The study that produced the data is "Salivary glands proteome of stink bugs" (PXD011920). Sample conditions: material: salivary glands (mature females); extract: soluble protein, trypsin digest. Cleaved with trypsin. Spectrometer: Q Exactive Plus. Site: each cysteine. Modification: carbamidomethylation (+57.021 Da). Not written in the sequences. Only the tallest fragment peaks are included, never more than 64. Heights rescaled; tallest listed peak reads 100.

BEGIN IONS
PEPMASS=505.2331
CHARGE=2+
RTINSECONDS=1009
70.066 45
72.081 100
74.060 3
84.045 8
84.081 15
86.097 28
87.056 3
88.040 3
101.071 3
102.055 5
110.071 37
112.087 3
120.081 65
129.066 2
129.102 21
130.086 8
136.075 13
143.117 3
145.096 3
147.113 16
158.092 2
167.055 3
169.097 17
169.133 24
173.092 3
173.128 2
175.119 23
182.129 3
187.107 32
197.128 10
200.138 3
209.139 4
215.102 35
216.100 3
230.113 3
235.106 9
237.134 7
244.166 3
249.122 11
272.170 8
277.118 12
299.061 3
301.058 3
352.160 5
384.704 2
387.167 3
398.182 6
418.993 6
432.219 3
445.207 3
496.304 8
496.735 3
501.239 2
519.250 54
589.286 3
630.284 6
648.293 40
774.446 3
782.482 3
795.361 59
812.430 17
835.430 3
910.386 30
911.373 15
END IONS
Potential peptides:
  VDFESQER (near certain)
Modified residues: none
Elemental formula: C42H64N12O17
Calculated monoisotopic mass: 1008.4512 Da
Precursor error: +0.4 ppm
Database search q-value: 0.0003
Neutral mass: 1008.452 Da
Order taken from the database: Q6-E7
Peak identities: 72.081 = imm. V, 84.045 = imm. E-H2O, 88.040 = imm. D, 101.071 = imm. Q, 102.055 = imm. E, 112.087 = imm. R-NH3, 120.081 = imm. F, 158.092 = y1-NH3, 175.119 = y1, 187.107 = a2, 215.102 = b2, 249.122 = int(FE-CO), 277.118 = int(FE), 398.182 = y6++, 432.219 = y3, 501.239 = y4-H2O, 519.250 = y4, 630.284 = y5-H2O, 648.293 = y5, 795.361 = y6, 910.386 = y7